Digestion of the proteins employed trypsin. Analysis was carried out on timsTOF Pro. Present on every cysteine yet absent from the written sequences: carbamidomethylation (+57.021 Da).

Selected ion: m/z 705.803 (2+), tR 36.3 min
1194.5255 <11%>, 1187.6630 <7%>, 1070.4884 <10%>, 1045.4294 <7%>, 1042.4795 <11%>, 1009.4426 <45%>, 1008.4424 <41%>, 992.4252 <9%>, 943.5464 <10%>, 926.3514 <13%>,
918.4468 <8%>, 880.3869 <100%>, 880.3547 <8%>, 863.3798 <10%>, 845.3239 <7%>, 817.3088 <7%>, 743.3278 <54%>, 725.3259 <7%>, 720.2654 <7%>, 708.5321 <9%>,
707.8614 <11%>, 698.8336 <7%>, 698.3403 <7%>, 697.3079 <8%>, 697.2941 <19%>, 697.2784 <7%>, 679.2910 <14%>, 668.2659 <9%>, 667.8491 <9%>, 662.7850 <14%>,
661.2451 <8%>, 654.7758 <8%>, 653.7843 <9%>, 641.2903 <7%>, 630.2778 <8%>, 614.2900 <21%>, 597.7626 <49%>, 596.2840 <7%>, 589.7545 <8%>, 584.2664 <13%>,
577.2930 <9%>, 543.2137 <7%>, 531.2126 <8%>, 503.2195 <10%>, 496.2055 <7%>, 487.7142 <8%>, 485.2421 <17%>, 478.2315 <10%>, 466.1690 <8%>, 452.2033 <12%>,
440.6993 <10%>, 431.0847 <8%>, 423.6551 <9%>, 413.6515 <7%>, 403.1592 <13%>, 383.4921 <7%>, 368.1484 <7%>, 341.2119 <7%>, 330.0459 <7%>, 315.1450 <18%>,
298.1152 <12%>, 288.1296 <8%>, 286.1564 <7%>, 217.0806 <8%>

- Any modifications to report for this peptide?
  Modifications to report: none.

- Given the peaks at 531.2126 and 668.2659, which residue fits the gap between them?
  Here the gap is 137.0533, a match for histidine (H) with its residue mass of 137.0589.

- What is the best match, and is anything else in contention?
  SEWQHEEFYR 0.99

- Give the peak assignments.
  217.0806,b2
403.1592,b3
440.6993,y6²⁺
485.2421,y3
496.2055,y7-NH3²⁺
503.2195,a4
531.2126,b4
543.2137,int(HEEF)
596.2840,y4-H2O
597.7626,y8²⁺
614.2900,y4
653.7843,y9-NH3²⁺
668.2659,b5
697.2941,p-NH3²⁺
725.3259,y5-H2O
743.3278,y5
863.3798,y6-NH3
880.3869,y6
926.3514,b7
1008.4424,y7
1009.4426,y7 13C
1194.5255,y8